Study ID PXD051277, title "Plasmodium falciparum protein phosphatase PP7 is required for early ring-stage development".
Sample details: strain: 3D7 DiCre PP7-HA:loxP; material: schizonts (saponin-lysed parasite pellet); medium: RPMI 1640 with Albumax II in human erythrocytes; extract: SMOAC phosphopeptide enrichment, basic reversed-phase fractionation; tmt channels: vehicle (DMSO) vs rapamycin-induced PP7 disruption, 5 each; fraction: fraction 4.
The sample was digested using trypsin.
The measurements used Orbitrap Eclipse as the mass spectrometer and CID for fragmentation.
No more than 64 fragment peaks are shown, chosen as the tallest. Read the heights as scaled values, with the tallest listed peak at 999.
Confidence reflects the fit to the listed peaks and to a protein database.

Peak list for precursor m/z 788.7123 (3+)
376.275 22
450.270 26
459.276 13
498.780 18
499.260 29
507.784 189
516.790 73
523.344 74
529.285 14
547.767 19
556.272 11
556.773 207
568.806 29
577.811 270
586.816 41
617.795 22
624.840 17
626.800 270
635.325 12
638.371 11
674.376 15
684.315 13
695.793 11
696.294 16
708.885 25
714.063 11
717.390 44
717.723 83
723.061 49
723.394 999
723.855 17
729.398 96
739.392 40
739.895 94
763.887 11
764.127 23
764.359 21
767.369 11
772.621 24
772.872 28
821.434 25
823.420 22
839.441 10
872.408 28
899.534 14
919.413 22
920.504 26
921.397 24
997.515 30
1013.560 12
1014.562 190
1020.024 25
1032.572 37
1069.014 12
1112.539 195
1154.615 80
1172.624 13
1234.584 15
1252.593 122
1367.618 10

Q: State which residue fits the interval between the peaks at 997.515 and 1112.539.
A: The gap comes to 115.024. The residue that fits is aspartate (D), residue mass 115.027.

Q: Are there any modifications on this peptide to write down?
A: Yes, it bears a TMT 6/10/11-plex tag on the N-terminus, phosphorylation on S1, a TMT 6/10/11-plex tag on K2, phosphorylation on S9 and a TMT 6/10/11-plex tag on K13.

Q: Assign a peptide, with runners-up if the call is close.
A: [TMT6plex]-S[Phospho]K[TMT6plex]QDDPHVS[Phospho]NDFK[TMT6plex]
Conf.: near certain
Also possible: none

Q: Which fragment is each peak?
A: 376.275 is y1+, 450.270 is b4-H3PO4++, 499.260 is b4++, 507.784 is b5-H3PO4++, 523.344 is y2+, 529.285 is y7-H3PO4++, 547.767 is b5-H2O++, 556.773 is b5++, 577.811 is y8-H3PO4++, 617.795 is y8-H2O++, 624.840 is b7-H3PO4++, 626.800 is y8++, 635.325 is y9-H3PO4++, 638.371 is y3+, 674.376 is b8-H3PO4++, 684.315 is y9++, 821.434 is y5-H3PO4+, 872.408 is b11-H3PO4++, 899.534 is b4-H3PO4+, 919.413 is y5+, 920.504 is y6-H3PO4+, 921.397 is b11++, 997.515 is b4+, 1014.562 is b5-H3PO4+, 1112.539 is b5+, 1154.615 is y8-H3PO4+, 1234.584 is y8-H2O+, 1252.593 is y8+, 1367.618 is y9+